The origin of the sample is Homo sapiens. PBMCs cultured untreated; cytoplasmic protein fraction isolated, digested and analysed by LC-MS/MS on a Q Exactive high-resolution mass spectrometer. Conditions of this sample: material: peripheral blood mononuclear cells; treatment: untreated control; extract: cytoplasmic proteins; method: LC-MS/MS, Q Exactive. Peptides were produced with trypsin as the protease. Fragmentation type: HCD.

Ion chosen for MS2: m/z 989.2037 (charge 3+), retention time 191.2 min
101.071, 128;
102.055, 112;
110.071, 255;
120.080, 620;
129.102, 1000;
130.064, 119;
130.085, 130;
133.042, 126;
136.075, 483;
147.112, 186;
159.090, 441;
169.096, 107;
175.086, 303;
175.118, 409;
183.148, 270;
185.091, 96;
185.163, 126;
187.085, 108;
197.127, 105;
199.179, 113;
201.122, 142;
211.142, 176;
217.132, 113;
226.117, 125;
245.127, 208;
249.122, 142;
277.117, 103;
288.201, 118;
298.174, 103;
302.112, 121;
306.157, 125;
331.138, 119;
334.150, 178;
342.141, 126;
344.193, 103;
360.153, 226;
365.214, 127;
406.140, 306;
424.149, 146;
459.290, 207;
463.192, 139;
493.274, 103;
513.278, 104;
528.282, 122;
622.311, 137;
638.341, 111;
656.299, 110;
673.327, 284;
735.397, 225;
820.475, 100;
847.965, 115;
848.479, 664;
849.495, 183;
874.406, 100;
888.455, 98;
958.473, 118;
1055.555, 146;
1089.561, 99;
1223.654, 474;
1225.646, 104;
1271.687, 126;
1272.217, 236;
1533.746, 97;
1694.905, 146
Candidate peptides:
* EFM(+15.99)PPGLQELIPFVKPAPIEQEPSKK [fairly high, 90%]
Modifications: oxidation on M3 | Formula: C138H217N31O39S | Error: +7.5 ppm | Explained intensity: 40% | From protein: Serine--tRNA ligase, cytoplasmic (SARS1, P49591) | Order not fixed by the main ion series: E1-F2, P4-I11, P12-K15, P16-A17, P18-E22, P23-K25
Assignments: 147.112 is y1+, 459.290 is y4+, 1055.555 is y9+, 528.282 is y9++, 1223.654 is y11+, 1694.905 is y15+, 847.965 is y15++, 1271.687 is y23++, 277.117 is b2+, 424.149 is b3+, 129.102 is y1-H2O+, 130.085 is y1-NH3+, 360.153 is b3-CH4SO+, 406.140 is b3-H2O+, 102.055 is a1+, 249.122 is a2+, 344.193 is int. PFV, 365.214 is int. PPGL, 493.274 is int. PPGLQ, 622.311 is int. PPGLQE, 638.341 is int. PGLQEL, 101.071 is imm Q, 120.080 is imm F